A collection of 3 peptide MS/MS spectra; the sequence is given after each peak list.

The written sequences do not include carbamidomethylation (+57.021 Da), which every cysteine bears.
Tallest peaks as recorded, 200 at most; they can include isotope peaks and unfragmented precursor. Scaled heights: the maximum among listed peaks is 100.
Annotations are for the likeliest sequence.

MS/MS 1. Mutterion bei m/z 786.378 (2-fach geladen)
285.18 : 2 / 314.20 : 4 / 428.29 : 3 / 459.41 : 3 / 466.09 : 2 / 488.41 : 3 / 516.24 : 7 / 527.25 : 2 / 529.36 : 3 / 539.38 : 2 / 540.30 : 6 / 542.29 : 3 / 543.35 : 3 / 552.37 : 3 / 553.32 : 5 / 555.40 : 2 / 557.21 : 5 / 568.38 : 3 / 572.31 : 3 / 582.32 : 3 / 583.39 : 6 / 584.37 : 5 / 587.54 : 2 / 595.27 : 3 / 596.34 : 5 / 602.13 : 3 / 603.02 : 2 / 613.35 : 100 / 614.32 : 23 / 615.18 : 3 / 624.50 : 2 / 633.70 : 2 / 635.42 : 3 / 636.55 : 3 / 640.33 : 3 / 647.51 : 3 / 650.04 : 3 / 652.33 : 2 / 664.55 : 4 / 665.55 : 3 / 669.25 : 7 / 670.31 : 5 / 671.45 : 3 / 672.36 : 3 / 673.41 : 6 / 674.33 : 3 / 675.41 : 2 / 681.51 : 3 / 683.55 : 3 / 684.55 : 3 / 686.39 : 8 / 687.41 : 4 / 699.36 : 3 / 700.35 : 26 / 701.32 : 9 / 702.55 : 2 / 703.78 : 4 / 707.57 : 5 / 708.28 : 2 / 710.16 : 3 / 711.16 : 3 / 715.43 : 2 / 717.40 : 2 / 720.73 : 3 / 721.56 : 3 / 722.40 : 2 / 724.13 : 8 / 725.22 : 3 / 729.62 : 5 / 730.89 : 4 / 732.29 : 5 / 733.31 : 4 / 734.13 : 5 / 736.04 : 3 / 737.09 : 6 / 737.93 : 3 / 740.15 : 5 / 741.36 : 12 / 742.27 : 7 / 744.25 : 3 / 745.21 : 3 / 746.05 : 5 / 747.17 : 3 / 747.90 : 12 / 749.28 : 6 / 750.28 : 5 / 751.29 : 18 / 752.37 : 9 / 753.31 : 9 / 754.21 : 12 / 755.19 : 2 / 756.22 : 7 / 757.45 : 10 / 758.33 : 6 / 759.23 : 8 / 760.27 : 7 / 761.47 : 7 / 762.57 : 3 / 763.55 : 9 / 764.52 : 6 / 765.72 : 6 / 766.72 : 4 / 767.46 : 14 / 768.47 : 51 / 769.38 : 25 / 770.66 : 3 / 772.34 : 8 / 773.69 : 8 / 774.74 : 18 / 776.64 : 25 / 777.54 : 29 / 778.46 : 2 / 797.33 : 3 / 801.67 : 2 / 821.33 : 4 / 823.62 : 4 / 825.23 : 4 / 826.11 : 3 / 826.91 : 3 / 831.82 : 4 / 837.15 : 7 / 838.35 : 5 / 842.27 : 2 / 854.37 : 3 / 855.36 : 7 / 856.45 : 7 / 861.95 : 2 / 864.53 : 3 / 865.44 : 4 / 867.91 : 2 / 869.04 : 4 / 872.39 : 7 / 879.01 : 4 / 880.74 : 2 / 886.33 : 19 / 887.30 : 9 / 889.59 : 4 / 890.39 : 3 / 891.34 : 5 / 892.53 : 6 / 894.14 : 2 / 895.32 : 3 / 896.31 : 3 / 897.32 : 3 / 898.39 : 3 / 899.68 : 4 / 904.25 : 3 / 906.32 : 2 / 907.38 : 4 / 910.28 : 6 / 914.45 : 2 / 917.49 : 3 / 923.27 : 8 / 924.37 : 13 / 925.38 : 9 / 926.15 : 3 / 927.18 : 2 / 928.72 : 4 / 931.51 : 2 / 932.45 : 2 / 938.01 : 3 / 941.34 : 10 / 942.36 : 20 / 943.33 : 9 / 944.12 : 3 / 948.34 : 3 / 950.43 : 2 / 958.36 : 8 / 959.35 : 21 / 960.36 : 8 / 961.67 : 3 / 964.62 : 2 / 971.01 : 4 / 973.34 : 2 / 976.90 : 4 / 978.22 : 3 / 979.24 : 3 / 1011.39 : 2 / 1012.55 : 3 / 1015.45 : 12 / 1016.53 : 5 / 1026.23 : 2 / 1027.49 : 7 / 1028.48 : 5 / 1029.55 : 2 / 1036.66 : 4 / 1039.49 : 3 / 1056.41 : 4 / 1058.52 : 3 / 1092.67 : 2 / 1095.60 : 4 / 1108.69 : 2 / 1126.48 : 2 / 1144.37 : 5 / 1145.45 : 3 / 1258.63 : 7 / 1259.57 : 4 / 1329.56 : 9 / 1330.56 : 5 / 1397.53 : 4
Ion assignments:
516.24 → y4
613.35 → y5
700.35 → y6
886.33 → y8
1015.45 → y9
1329.56 → y12
314.20 → b3
557.21 → b5
872.39 → b8
959.35 → b9
1056.41 → b10
1126.48 → y10-18
669.25 → b6-17
941.34 → b9-18
942.36 → b9-17
777.54 → parent-18^2
614.32 → y5 iso1
701.32 → y6 iso1
887.30 → y8 iso1
943.33 → b9-17 iso1
960.36 → b9 iso1
1016.53 → y9 iso1
1330.56 → y12 iso1
Proposed peptide: NQANEEVSSPPMLR
Posterior probability: 0.99
Modifications: none; Theoretical neutral mass: 1570.7410 Da; Intensity explained: 29%; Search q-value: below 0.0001; Measured neutral mass: 1570.741 Da; Order taken from the database: N1-Q2, N4-E5, V7-S8, P11-R14

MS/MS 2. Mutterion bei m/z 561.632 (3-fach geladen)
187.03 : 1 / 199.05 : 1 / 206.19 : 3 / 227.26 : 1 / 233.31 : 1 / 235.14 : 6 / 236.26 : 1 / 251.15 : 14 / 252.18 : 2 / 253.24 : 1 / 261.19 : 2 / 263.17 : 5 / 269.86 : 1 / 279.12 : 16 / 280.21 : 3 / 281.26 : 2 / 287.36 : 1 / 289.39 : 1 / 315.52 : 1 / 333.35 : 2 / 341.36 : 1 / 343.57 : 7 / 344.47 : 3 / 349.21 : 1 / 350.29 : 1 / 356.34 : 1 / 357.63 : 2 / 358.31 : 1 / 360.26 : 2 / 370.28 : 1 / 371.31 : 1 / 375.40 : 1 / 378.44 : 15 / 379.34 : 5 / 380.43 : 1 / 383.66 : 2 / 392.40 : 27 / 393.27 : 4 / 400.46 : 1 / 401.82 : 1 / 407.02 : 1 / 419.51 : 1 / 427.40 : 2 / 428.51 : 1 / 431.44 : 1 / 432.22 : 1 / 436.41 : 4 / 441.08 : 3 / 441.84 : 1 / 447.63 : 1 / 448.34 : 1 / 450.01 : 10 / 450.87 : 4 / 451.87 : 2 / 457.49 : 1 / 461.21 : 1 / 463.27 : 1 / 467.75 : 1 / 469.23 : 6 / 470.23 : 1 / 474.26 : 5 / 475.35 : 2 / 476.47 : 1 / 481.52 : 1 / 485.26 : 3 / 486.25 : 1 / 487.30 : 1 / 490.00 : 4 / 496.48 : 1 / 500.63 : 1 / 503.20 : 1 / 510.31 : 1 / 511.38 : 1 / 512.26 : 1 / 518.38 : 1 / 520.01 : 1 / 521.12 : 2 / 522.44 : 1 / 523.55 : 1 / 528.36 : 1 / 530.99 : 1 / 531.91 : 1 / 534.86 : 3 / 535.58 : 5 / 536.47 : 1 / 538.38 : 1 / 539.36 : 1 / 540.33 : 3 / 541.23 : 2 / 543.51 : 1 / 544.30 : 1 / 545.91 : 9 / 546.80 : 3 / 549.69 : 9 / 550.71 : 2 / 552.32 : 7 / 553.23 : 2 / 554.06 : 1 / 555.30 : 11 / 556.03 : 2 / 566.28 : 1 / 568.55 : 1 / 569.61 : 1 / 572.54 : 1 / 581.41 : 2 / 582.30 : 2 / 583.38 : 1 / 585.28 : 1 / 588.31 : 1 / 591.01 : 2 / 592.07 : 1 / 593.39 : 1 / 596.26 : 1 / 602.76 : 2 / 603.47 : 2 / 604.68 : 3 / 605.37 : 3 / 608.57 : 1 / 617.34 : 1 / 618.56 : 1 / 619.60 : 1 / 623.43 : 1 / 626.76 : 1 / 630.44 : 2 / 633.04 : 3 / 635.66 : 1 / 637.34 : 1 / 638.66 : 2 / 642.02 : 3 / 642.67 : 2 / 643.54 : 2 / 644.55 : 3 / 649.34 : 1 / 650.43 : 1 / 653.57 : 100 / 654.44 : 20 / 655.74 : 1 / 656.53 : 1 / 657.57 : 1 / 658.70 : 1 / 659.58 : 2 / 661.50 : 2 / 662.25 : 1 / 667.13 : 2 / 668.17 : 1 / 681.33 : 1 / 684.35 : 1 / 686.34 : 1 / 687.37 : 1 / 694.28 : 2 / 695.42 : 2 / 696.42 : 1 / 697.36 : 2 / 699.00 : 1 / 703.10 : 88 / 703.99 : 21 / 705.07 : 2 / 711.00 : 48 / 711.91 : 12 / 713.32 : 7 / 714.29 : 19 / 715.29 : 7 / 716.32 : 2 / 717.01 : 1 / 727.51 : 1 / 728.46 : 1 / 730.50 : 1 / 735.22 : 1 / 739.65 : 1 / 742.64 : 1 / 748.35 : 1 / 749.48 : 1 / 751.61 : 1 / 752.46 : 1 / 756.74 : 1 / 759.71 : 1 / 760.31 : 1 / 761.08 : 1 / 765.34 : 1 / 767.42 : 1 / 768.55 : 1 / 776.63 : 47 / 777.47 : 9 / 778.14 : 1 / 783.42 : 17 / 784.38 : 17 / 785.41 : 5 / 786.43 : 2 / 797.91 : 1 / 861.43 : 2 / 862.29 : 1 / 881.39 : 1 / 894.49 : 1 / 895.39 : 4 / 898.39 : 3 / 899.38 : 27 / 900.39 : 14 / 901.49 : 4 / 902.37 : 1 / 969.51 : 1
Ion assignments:
490.00 → y8^2
653.57 → y11^2
703.10 → y12^2
776.63 → y13^2
279.12 → b2
251.15 → a2
Proposed peptide: MFVPTETKVEFINK
Posterior probability: 0.98
Modifications: none; Theoretical neutral mass: 1681.8749 Da; Intensity explained: 32%; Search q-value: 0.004; Measured neutral mass: 1681.874 Da; Order taken from the database: P4-E6, T7-K14

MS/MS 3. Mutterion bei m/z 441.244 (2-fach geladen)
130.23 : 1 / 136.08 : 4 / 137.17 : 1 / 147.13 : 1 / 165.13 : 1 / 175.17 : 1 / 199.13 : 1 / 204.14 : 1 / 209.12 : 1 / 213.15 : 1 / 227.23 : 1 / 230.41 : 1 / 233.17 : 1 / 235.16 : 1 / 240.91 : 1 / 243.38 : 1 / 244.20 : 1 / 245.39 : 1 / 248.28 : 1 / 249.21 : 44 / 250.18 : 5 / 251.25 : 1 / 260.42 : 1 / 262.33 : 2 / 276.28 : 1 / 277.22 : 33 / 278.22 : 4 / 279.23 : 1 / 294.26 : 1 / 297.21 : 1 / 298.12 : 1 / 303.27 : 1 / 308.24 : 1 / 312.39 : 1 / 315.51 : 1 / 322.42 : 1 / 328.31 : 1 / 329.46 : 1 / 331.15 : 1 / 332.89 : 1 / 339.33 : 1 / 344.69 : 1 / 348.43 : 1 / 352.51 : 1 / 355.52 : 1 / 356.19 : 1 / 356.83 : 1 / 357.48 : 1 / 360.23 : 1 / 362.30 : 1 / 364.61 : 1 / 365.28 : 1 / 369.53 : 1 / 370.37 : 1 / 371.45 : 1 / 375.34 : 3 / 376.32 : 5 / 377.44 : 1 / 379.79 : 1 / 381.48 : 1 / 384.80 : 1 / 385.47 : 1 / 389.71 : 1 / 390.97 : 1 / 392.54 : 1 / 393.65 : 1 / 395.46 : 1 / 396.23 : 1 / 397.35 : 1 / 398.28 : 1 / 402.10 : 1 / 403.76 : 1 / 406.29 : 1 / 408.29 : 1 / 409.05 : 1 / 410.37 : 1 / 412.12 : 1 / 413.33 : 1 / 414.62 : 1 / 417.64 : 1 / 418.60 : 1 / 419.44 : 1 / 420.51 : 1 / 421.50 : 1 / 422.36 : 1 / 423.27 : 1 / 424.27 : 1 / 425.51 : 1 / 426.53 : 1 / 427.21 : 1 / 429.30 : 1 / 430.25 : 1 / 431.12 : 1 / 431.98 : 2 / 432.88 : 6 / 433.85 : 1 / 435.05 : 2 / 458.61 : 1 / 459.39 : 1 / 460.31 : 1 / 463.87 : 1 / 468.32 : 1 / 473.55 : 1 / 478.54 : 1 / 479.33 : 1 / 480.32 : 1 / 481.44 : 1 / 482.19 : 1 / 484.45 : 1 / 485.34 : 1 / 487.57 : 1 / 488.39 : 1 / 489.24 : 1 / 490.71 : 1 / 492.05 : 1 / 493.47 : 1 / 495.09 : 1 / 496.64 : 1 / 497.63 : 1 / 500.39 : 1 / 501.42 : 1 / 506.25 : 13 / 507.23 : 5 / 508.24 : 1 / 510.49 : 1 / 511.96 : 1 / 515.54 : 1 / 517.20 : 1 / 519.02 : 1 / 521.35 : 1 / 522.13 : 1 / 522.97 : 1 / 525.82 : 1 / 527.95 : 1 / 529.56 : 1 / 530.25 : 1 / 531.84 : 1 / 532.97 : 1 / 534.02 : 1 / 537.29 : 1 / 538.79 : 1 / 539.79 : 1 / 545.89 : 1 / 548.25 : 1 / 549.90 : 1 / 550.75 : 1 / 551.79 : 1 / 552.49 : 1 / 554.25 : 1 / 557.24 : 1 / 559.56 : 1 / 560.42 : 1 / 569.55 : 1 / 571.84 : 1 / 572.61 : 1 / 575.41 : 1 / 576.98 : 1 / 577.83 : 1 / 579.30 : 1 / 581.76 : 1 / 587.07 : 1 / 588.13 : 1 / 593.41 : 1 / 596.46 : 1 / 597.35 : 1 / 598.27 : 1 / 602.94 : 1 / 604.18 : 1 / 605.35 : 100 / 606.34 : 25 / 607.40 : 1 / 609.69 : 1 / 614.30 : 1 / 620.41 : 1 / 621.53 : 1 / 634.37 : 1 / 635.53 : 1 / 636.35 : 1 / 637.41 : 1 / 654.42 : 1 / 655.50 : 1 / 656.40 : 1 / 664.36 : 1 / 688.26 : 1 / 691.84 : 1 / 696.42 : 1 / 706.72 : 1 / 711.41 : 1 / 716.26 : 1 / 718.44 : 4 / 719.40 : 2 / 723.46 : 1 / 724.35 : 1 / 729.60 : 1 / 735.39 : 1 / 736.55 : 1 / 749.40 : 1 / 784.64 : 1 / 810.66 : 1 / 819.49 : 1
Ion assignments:
375.34 → y3
506.25 → y4
605.35 → y5
718.44 → y6
277.22 → b2
376.32 → b3
249.21 → a2
377.44 → b3 iso1
606.34 → y5 iso1
719.40 → y6 iso1
Proposed peptide: YLVMIDK
Posterior probability: 0.99
Modifications: none; Theoretical neutral mass: 880.4728 Da; Intensity explained: 70%; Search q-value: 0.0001; Measured neutral mass: 880.473 Da; Order taken from the database: I5-K7

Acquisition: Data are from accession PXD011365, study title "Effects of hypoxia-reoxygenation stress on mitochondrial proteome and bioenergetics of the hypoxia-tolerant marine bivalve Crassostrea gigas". Biological source: Magallana gigas. The sample: material: gill mitochondria; extract: phosphoprotein-enriched mitochondrial proteins. Protease used: trypsin. MS2 resolution: low (0.5 m/z tolerance).